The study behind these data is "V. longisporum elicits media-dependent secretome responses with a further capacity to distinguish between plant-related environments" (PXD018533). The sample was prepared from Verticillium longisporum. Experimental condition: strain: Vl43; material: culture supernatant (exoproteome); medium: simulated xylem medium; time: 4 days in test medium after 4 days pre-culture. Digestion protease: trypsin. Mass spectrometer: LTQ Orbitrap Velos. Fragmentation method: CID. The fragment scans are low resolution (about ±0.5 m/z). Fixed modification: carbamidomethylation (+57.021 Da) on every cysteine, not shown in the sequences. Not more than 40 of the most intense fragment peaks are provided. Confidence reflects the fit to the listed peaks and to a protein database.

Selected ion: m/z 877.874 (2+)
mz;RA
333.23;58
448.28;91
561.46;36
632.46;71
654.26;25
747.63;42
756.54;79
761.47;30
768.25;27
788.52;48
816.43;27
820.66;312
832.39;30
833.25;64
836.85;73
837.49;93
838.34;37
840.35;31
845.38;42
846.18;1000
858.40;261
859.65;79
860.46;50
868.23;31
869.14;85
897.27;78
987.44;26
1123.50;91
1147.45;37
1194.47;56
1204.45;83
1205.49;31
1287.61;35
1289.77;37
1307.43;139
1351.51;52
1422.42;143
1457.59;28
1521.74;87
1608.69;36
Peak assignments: 333.23 -> y3 +VSK | 448.28 -> y4 +D | 561.46 -> y5 +I | 632.46 -> y6 +A | 761.47 -> y7 +E | 858.40 -> y8 +P | 987.44 -> y9 +E | 1147.45 -> y10 +C | 1204.45 -> y11 +G | 1351.51 -> y12 +M[Oxidation] | 756.54 -> y13++ +C | 820.66 -> y14++ +K | 768.25 -> b6 | 897.27 -> b7 +E | 1123.50 -> b9 +PE | 1194.47 -> b10 +A | 1307.43 -> b11 +I | 1422.42 -> b12 +D | 1521.74 -> b13 +V | 1608.69 -> b14 +S | 840.35 -> y8-H2O | 869.14 -> precursor-H2O++ | 1205.49 -> y11 M+1
Top hit: DKCM[Oxidation]GCEPEAIDVSK, almost certain, 99%
Mods: oxidation on M4 | Monoisotopic mass: 1753.7321 Da | Matched intensity: 53% | Bond coverage: 14 of 14 | Measured neutral mass: 1753.733 Da